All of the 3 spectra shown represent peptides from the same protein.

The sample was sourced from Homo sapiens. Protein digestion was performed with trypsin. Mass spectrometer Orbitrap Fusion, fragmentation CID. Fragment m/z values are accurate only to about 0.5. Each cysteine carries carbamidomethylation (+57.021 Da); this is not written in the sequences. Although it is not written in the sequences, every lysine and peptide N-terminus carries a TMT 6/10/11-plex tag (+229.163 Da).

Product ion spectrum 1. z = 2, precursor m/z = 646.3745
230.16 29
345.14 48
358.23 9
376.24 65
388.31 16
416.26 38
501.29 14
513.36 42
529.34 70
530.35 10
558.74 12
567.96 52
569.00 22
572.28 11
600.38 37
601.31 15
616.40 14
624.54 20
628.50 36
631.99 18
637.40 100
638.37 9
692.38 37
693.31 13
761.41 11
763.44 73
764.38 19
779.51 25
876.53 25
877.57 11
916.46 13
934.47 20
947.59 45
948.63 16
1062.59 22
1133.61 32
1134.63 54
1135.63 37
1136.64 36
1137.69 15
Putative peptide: DAIYSHK, probability 99%
Fragment ions: [(637.40, "p-H2O^2"), (763.44, "y4"), (529.34, "b3"), (376.24, "y1"), (345.14, "b1"), (947.59, "y6"), (513.36, "y2"), (416.26, "b2"), (692.38, "b4"), (600.38, "y3"), (779.51, "b5"), (876.53, "y5"), (764.38, "y4 iso1"), (948.63, "y6 iso1"), (388.31, "a2"), (601.31, "y3 iso1"), (501.29, "a3"), (916.46, "b6"), (693.31, "b4 iso1"), (761.41, "b5-H2O"), (877.57, "y5 iso1"), (530.35, "b3 iso1"), (358.23, "y1-H2O")]

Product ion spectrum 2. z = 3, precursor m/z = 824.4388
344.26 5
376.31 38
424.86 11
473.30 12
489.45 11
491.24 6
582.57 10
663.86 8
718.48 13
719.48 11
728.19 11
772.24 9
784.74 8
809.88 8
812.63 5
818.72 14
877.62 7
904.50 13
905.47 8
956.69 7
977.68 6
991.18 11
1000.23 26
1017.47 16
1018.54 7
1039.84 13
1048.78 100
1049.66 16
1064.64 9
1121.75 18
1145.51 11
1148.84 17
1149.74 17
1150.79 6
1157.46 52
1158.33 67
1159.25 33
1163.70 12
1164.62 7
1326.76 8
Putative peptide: NESGTWIQYGEEKDK, probability 99%
Fragment ions: [(1048.78, "b14^2"), (376.31, "y1"), (1000.23, "y13^2"), (1017.47, "b7"), (818.72, "p-H2O^3"), (718.48, "b5"), (904.50, "b6"), (473.30, "b2"), (1163.70, "y6"), (991.18, "b13^2 or y13-H2O^2"), (1145.51, "b8"), (489.45, "y4^2"), (728.19, "y8^2"), (424.86, "y3^2"), (582.57, "y6^2"), (1064.64, "y14^2"), (663.86, "y7^2"), (1326.76, "y7"), (905.47, "b6 iso1"), (784.74, "y9^2"), (956.69, "y12^2"), (1164.62, "y6 iso1"), (1018.54, "b7 iso1"), (877.62, "y10^2"), (491.24, "y2"), (977.68, "y4"), (812.63, "b12^2"), (344.26, "b1")]

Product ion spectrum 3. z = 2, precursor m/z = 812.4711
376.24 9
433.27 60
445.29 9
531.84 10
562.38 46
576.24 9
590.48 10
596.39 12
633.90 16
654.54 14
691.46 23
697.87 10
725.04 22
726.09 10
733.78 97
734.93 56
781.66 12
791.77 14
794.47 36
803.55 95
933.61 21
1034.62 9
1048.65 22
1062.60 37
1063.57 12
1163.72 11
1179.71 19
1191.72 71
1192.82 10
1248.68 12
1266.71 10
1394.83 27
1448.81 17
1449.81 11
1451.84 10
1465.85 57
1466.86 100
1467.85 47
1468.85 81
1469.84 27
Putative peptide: SQMKEEGK, probability 99%
Fragment ions: [(803.55, "p-H2O^2"), (1191.72, "b6"), (433.27, "y2"), (562.38, "y3"), (1062.60, "b5"), (691.46, "y4"), (1048.65, "y5"), (933.61, "b4"), (1179.71, "y6"), (654.54, "y7^2"), (596.39, "b6^2"), (1248.68, "b7"), (1063.57, "b5 iso1"), (1163.72, "a6"), (531.84, "b5^2"), (1192.82, "b6 iso1"), (590.48, "y6^2"), (445.29, "b2"), (376.24, "y1"), (1034.62, "a5"), (576.24, "b3")]

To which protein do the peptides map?
Zinc finger CCCH-type antiviral protein 1 (ZC3HAV1, Q7Z2W4).

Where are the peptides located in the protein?
NESGTWIQYGEEKDK (613-627), SQMKEEGK (776-783), DAIYSHK (823-829).

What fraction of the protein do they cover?
3% (30 of 902 residues).